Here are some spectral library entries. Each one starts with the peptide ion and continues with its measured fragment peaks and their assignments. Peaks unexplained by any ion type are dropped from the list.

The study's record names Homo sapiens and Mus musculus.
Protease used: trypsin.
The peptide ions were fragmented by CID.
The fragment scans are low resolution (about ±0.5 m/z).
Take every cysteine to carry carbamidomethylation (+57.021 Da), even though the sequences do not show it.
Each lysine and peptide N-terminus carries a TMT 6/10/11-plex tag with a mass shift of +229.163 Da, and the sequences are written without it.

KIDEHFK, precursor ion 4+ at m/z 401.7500
120.12:4 imm. F
330.73:8 y3++
361.19:26 b5+++
376.22:30 y1+
395.28:45 y4++
408.35:100 b3++
472.76:49 b4++
523.25:34 y2+
541.51:40 b5++
Certainty: 0.98